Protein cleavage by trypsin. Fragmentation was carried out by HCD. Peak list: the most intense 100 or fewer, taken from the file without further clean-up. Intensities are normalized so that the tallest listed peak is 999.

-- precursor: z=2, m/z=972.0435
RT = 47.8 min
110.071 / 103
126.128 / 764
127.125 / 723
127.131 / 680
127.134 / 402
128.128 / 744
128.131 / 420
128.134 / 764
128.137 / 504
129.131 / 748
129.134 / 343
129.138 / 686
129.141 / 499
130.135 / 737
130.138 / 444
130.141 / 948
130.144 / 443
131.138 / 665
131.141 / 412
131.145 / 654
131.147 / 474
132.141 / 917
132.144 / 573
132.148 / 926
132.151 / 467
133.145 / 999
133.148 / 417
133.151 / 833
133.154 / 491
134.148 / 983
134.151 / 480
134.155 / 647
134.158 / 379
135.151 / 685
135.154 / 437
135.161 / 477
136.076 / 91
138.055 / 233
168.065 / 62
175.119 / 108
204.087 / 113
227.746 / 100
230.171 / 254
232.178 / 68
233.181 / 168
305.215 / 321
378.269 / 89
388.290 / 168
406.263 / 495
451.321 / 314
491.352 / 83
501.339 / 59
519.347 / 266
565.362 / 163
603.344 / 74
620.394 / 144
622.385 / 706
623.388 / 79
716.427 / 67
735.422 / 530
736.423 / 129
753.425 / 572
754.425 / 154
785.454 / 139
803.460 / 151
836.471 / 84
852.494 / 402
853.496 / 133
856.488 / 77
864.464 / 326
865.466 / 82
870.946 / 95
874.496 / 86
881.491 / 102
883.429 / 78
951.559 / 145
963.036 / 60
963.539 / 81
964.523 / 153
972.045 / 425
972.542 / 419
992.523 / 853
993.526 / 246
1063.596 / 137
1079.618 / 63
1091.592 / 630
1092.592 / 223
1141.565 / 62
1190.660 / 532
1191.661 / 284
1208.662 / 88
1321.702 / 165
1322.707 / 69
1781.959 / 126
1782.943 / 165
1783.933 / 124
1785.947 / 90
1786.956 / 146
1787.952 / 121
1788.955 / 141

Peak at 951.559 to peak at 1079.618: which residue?
Gap 128.059: glutamine (Q), residue mass 128.059.

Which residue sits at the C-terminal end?
That is lysine (K).

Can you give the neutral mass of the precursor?
Neutral mass = 2 × (m/z − 1.00728) = 1942.072 Da.

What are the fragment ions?
451.321,y1
565.362,y2
622.385,y3
753.425,y4
852.494,y5
951.559,y6
1079.618,y7
1208.662,y8
406.263,b1
519.347,b2
620.394,b3
735.422,b4
864.464,b5
992.523,b6
1091.592,b7
1190.660,b8
1321.702,b9
501.339,b2-H2O
378.269,a1
491.352,a2
836.471,a5
964.523,a6
1063.596,a7
963.036,p-H2O++
972.045,p++
305.215,whole tag
126.128,reporter ion
127.125,reporter ion
127.131,reporter ion
127.134,reporter ion
128.128,reporter ion
128.131,reporter ion
128.134,reporter ion
128.137,reporter ion
129.131,reporter ion
129.134,reporter ion
129.138,reporter ion
129.141,reporter ion
130.135,reporter ion
130.138,reporter ion
130.141,reporter ion
130.144,reporter ion
131.138,reporter ion
131.141,reporter ion
131.145,reporter ion
131.147,reporter ion
132.141,reporter ion
132.144,reporter ion
132.148,reporter ion
132.151,reporter ion
133.145,reporter ion
133.148,reporter ion
133.151,reporter ion
133.154,reporter ion
134.148,reporter ion
134.151,reporter ion
134.155,reporter ion
134.158,reporter ion
135.151,reporter ion
135.154,reporter ion
135.161,reporter ion
623.388,y3 isotope
736.423,b4 isotope
754.425,y4 isotope
853.496,y5 isotope
865.466,b5 isotope
963.539,p-H2O++ isotope
972.542,p++ isotope
993.526,b6 isotope
1092.592,b7 isotope
1191.661,b8 isotope
1322.707,b9 isotope

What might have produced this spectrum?
[+304.2071]-TLTDEQVVMGNK[+304.2071] (confidence 0.99)

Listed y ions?
y1, y2, y3, y4, y5, y6, y7 and y8.